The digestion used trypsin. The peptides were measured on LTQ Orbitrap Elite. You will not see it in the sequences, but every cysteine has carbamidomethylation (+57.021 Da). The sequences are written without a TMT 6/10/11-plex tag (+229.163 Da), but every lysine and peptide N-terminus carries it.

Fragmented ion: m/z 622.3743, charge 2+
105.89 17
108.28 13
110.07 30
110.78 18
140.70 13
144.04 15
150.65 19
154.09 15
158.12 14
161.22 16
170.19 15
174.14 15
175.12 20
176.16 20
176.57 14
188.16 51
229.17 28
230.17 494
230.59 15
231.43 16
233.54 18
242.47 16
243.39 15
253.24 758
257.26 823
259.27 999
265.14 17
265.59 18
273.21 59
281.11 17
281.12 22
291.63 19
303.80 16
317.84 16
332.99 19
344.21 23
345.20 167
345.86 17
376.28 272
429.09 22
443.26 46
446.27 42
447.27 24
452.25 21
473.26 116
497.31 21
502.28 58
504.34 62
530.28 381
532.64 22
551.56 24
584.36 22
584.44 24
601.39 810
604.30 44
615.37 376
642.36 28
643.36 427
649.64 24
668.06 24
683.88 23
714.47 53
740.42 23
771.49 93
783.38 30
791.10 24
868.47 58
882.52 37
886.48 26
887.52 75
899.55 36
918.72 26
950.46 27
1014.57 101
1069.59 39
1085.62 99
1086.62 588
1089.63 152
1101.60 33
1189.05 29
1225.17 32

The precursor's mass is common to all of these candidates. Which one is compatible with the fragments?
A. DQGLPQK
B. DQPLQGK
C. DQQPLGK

It's A: DQGLPQK.

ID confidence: 99%
Assignments:
whole tag	230.17
b1	345.20
y1	376.28
b2	473.26
a3	502.28
y2	504.34
b3	530.28
y3-NH3	584.36
y3	601.39
a4	615.37
b4	643.36
y4	714.47
b5	740.42
y5	771.49
b6	868.47
y6-NH3	882.52
y6	899.55